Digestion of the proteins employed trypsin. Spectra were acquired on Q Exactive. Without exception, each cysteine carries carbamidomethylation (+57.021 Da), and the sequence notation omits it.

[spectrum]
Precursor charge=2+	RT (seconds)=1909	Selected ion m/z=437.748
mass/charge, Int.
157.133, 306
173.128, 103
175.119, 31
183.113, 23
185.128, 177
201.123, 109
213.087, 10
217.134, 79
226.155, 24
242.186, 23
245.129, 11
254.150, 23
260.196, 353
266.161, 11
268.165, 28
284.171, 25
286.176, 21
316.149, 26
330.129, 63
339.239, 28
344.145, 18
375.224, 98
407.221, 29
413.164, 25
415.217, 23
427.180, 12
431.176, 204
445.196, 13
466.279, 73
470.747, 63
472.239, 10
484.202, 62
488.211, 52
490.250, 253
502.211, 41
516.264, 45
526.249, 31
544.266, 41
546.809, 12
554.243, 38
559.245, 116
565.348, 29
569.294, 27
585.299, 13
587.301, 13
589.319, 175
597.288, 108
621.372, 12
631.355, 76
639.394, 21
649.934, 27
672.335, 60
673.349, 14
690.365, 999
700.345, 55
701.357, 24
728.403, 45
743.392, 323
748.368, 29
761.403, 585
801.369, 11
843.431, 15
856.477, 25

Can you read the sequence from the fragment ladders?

Precursor: m/z 437.748; charge: 2+; neutral mass: 873.481 Da.

y ladder, read from the C-terminal end, beginning with water plus a proton (19.018):
y2 260.196: +241.178 = a gap that may be K + L/I (this step gives no order)
y3 375.224: +115.028 = D
y4 490.250: +115.026 = D
y5 589.319: +99.069 = V
y6 690.365: +101.046 = T
y7 761.403: +71.038 = A
Final y -> MH+: 113.09 = L/I

b series, read from the N-terminus, starting from a proton (1.007):
b2 185.128: +184.121 = a gap that may be A + L/I (this step gives no order)
b3 286.176: +101.048 = T

From these steps alone: LATVDD<241.178>. Read L as L or I.

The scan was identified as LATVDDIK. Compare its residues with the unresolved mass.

IK weighs 241.179, for the gap of 241.178.
Peptide mass: 873.481 Da (calculated).

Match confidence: 0.99
What each peak is: y2 260.196; y3 375.224; y4 490.250; y5 589.319; y6 690.365; y7 761.403; b2 185.128; b3 286.176; y2-H2O 242.186; y4-H2O 472.239; y7-H2O 743.392; b3-H2O 268.165; b6-H2O 597.288; a2 157.133; internal TV-CO 173.128; internal TV-H2O 183.113; internal TV 201.123; internal TVD 316.149; internal VDD 330.129; internal DDI 344.145; internal TVDD 431.176